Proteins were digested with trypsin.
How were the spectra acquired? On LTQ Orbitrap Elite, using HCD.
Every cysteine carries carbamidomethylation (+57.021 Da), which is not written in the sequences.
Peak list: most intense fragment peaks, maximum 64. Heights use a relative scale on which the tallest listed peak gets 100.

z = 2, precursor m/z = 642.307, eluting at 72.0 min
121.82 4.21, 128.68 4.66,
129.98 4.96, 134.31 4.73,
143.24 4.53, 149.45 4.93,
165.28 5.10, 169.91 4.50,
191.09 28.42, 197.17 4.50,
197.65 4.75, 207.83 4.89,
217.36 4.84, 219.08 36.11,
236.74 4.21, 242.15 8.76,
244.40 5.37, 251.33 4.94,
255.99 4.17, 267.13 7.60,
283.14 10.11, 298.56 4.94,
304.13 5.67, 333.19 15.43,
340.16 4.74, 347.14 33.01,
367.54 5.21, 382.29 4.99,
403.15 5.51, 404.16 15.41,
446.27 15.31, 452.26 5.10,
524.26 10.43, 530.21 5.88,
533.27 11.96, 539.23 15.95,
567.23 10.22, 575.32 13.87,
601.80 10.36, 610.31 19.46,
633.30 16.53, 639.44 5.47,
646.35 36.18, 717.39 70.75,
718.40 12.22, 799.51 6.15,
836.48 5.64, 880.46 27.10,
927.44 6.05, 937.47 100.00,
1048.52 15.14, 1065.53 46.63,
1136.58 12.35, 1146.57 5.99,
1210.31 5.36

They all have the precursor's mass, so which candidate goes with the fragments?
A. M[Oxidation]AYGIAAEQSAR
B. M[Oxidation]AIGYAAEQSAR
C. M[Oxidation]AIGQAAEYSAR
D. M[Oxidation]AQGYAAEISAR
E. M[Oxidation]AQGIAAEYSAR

Option D. Counting the matched b and y ions gives 5 for A, 5 for B, 5 for C, 14 for D and 9 for E.

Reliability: firm, 99%
What each peak is: 191.09 -> a2, 219.08 -> b2, 283.14 -> b3-CH4SO, 333.19 -> y3, 340.16 -> b4-CH4SO, 347.14 -> b3, 404.16 -> b4, 446.27 -> y4, 524.26 -> y10-H2O++, 533.27 -> y10++, 539.23 -> a5, 567.23 -> b5, 575.32 -> y5, 610.31 -> prec-CH4SO++, 633.30 -> prec-H2O++, 646.35 -> y6, 717.39 -> y7, 880.46 -> y8, 937.47 -> y9, 1048.52 -> y10-NH3, 1065.53 -> y10, 1136.58 -> y11